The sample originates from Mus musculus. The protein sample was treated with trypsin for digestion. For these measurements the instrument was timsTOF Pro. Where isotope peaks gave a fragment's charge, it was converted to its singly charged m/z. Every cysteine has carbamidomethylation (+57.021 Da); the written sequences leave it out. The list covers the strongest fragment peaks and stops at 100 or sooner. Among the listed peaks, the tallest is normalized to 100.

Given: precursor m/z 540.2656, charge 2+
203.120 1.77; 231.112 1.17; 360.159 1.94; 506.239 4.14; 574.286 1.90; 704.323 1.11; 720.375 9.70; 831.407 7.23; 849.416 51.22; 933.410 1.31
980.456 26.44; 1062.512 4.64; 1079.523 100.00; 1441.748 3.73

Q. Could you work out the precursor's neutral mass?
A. Multiplying (m/z − 1.00728) by 2 gives a neutral mass of 1078.517 Da.

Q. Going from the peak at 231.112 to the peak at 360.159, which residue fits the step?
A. Peak-to-peak difference 129.047; matches glutamate (E), residue mass 129.043.

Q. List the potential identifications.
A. VMEK[hydroxyisobutyryl]ETEK, 90%

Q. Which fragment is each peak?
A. 1079.523 [precursor]; 849.416 [y6]; 980.456 [y7]; 720.375 [y5]; 831.407 [y6-H2O]; 506.239 [y4]; 360.159 [b3]; 574.286 [b4]; 203.120 [a2]; 933.410 [b7]; 231.112 [b2]

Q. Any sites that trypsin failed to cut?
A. It has none.

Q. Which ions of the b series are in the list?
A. b2, b3, b4 and b7.

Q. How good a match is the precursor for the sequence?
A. m/z calculated: 540.2681. Resulting error: -4.6 ppm.

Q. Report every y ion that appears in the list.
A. y4, y5, y6 and y7.